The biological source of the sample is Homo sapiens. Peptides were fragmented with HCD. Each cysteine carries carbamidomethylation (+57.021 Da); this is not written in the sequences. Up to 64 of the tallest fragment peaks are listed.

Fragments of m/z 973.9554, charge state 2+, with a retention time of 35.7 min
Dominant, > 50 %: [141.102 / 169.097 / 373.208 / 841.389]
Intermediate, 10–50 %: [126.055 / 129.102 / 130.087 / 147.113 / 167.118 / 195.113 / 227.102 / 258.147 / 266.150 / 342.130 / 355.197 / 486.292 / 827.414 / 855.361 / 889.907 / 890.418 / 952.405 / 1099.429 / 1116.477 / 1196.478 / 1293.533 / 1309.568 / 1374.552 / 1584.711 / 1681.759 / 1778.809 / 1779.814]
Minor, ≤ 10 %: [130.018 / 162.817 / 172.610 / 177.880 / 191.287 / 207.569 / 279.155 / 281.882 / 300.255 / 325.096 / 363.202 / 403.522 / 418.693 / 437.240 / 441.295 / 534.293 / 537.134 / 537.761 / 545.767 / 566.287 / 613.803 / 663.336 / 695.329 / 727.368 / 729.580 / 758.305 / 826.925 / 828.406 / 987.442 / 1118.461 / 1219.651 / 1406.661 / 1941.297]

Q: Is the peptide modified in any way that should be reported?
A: No, nothing to report.

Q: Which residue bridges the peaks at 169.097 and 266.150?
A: Measured gap 97.053 versus residue mass 97.053: a match to proline (P).

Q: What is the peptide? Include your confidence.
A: APPPPIEEECPEDLPEK (near certain, 99%)

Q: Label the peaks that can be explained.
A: 129.102 y1-H2O, 130.087 y1-NH3, 141.102 a2, 147.113 y1, 167.118 int. PP-CO, 169.097 b2, 195.113 int. PP, 227.102 int. PE, 258.147 y2-H2O, 266.150 b3, 342.130 int. PED, 355.197 y3-H2O, 363.202 b4, 373.208 y3, 437.240 int. PPIE, 486.292 y4, 534.293 int. PPPIE, 663.336 int. PPPIEE, 695.329 int. PPIEEE, 758.305 int. PIEEEC, 827.414 y7, 841.389 y14++, 889.907 y15++, 987.442 y8, 1116.477 y9, 1584.711 y13, 1681.759 y14, 1778.809 y15, 1779.814 y15 isotope

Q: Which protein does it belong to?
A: Retrotransposon-derived protein PEG10 (PEG10, Q86TG7), residues 69 to 85.

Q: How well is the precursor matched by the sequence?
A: Error -0.9 ppm vs. calculated m/z 973.9562.

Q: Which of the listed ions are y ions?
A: y1, y3, y4, y7, y8, y9, y13, y14 and y15.